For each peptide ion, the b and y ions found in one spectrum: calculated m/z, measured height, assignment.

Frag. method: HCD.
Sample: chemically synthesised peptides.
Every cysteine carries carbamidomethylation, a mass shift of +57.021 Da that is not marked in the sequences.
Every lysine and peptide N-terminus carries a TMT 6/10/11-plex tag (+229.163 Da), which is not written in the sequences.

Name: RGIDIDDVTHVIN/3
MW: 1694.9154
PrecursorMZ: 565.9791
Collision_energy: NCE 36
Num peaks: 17
133.061 16 y1
246.145 13 y2
336.206 39 b4²⁺
386.271 1 b1
392.748 2 b5²⁺
450.261 23 b6²⁺
482.272 1 y4
507.775 91 b7²⁺
557.309 37 b8²⁺
607.833 100 b9²⁺
671.404 5 b4
676.362 18 b10²⁺
725.896 1 b11²⁺
899.515 3 b6
1014.542 6 b7
1113.610 2 b8
1214.658 5 b9

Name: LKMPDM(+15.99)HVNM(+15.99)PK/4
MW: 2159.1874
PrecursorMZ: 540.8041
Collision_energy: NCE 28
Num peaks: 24
237.168 11 y2²⁺
310.686 6 y3²⁺
343.254 1 b1
350.760 2 b2²⁺
367.707 9 y4²⁺
376.276 8 y1
416.280 4 b3²⁺
417.241 5 y5²⁺
443.247 32 b7³⁺
473.328 100 y2
476.270 22 b8³⁺
485.771 3 y6²⁺
514.284 48 b9³⁺
522.320 74 b5²⁺
559.288 15 y7²⁺
563.296 51 b10³⁺
595.838 21 b6²⁺
620.364 8 y3
664.367 31 b7²⁺
713.901 7 b8²⁺
734.407 18 y4
770.923 3 b9²⁺
833.475 2 y5
844.440 3 b10²⁺

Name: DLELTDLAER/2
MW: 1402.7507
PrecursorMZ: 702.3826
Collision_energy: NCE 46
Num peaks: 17
175.119 96 y1
302.158 3 y5²⁺
304.162 12 y2
345.197 90 b1
375.199 11 y3
458.281 34 b2
488.283 72 y4
587.324 100 b3
603.310 4 y5
700.408 24 b4
704.357 3 y6
801.456 5 b5
817.441 7 y7
916.482 42 b6
946.484 3 y8
1029.567 1 b7
1059.568 9 y9

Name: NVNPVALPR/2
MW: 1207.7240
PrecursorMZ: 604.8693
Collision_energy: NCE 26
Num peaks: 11
175.119 9 y1
272.172 16 y2
344.213 37 b1
443.282 45 b2
557.324 53 b3
652.414 54 y6
753.446 16 b5
766.457 55 y7
824.483 47 b6
865.525 40 y8
937.567 100 b7

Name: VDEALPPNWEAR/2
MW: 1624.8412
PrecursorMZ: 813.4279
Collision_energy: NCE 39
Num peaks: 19
175.119 31 y1
246.156 49 y2
329.239 27 b1
375.199 4 y3
444.266 67 b2
561.278 7 y4
573.308 65 b3
644.345 99 b4
675.321 3 y5
757.429 100 b5
772.374 11 y6
854.482 6 b6
869.426 82 y7
982.510 14 y8
1053.548 32 y9
1065.578 5 b8
1182.590 36 y10
1297.617 27 y11
1451.737 7 b11

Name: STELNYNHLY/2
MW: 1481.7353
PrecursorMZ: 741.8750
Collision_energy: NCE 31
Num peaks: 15
182.081 1 y1
295.165 3 y2
317.202 1 b1
418.250 2 b2
432.224 9 y3
546.267 3 y4
547.292 14 b3
594.796 76 b8²⁺
651.338 22 b9²⁺
660.377 18 b4
709.330 1 y5
774.419 43 b5
937.483 28 b6
1051.526 100 b7
1188.585 3 b8

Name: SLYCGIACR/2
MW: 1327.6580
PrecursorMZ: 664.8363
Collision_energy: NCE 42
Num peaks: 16
175.119 100 y1
317.202 52 b1
335.150 10 y2
406.187 13 y3
430.286 45 b2
519.271 4 y4
576.292 14 y5
593.350 30 b3
736.323 14 y6
753.380 22 b4
810.402 69 b5
899.386 16 y7
923.486 14 b6
994.523 5 b7
1012.470 7 y8
1154.554 6 b8

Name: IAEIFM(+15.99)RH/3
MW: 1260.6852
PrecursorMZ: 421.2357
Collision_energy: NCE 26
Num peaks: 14
156.077 8 y1
303.644 10 y4²⁺
312.178 4 y2
343.254 6 b1
360.187 7 y5²⁺
414.291 23 b2
459.213 16 y3
460.226 2 y7²⁺
543.334 100 b3
553.815 8 b7²⁺
606.282 34 y4
656.418 29 b4
719.366 5 y5
803.486 3 b5

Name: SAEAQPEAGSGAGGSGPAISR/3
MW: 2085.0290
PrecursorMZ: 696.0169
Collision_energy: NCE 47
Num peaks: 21
175.119 31 y1
262.151 17 y2
272.166 4 y5²⁺
317.202 12 b1
375.235 5 y3
388.239 22 b2
446.272 5 y4
517.282 100 b3
543.325 12 y5
588.319 66 b4
600.346 16 y6
687.378 7 y7
716.378 80 b5
744.400 12 y8
801.421 28 y9
872.458 7 y10
929.480 10 y11
942.473 5 b7
1016.512 5 y12
1073.533 6 y13
1144.571 4 y14

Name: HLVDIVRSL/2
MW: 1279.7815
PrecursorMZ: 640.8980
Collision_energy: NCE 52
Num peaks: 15
110.071 47 imm. H
132.102 7 y1
219.134 8 y2
347.708 20 b4²⁺
367.229 100 b1
375.235 10 y3
474.303 37 y4
480.313 45 b2
579.382 13 b3
587.388 24 y5
694.409 64 b4
702.414 2 y6
801.483 6 y7
807.493 3 b5
914.567 2 y8

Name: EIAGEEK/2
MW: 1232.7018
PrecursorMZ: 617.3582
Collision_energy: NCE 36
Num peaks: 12
359.213 100 b1
376.276 67 y1
472.297 59 b2
505.318 41 y2
543.334 46 b3
600.355 11 b4
634.361 16 y3
691.382 54 y4
729.398 50 b5
762.419 90 y5
858.441 37 b6
875.504 63 y6

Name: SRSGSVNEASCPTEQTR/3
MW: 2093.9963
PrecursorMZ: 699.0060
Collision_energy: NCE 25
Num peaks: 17
175.119 11 y1
366.188 20 y6²⁺
404.225 24 y3
446.203 14 y7²⁺
459.254 15 b7²⁺
523.775 82 b8²⁺
559.294 69 b9²⁺
602.810 35 b10²⁺
682.825 100 b11²⁺
731.368 93 y6
846.396 42 b14²⁺
891.399 25 y7
910.426 11 b15²⁺
960.950 21 b16²⁺
978.431 51 y8
1049.468 40 y9
1178.511 10 y10

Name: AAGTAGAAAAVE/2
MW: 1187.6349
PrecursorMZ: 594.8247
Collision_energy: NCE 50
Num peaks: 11
148.060 11 y1
247.129 4 y2
301.207 9 b1
372.244 8 b2
429.266 8 b3
530.314 24 b4
601.351 12 b5
658.372 100 b6
729.409 43 b7
800.446 12 b8
871.484 2 b9

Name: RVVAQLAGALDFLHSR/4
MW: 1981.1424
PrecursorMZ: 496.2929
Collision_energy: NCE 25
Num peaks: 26
175.119 3 y1
200.109 15 y3²⁺
256.651 8 y4²⁺
262.151 10 y2
330.185 25 y5²⁺
387.698 9 y6²⁺
392.256 3 b5²⁺
399.210 46 y3
444.240 5 y7²⁺
448.798 6 b6²⁺
484.316 7 b7²⁺
508.270 3 y9²⁺
512.294 22 y4
512.827 28 b8²⁺
543.788 3 y10²⁺
548.345 66 b9²⁺
574.340 4 b14³⁺
603.351 1 b15³⁺
604.887 17 b10²⁺
659.362 14 y5
662.401 100 b11²⁺
735.935 33 b12²⁺
774.389 19 y6
792.477 9 b13²⁺
887.473 2 y7
1015.532 1 y9